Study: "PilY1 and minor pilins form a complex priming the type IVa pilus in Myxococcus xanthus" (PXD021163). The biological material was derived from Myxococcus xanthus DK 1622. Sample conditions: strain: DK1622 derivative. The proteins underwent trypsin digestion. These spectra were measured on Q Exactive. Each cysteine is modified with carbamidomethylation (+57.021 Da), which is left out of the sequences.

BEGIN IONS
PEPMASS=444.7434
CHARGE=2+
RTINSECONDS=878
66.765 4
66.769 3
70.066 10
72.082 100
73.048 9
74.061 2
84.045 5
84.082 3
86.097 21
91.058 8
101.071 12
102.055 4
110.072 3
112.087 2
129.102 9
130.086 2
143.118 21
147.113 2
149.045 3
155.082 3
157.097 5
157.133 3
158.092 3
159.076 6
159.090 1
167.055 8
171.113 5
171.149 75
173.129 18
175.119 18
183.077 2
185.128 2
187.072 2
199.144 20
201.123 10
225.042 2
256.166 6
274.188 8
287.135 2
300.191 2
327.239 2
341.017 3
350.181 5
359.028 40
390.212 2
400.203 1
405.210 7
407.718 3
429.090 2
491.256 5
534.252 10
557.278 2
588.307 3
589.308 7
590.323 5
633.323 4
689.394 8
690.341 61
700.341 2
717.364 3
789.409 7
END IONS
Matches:
1. VVGVETER (prob. 0.99)
Modified residues: none
Monoisotopic mass: 887.4712 Da
Matched intensity: 56%
Bonds covered: 6 of 7
Observed mass: 887.472 Da
Order not shown by the fragments: T6-E7
Ions assigned:
- 72.082: Imm-V
- 171.149: a2+
- 690.341: y6+
- 199.144: b2+
- 175.119: y1+
- 534.252: y4+
- 129.102: internal VG-CO
- 789.409: y7+
- 405.210: y3+
- 256.166: b3+
- 84.045: Imm-E-H2O
- 157.097: internal VG
- 102.055: Imm-E
- 633.323: y5+
- 158.092: y1-NH3+
- 112.087: Imm-R-NH3
- 74.061: Imm-T
- 287.135: y2-NH3+
Probably mixed in: TVVVTGASR (2+), giving b2+ 201.123, b3+ 300.191, y4+ 390.212, y5+ 491.256, y6+ 590.323, y7+ 689.394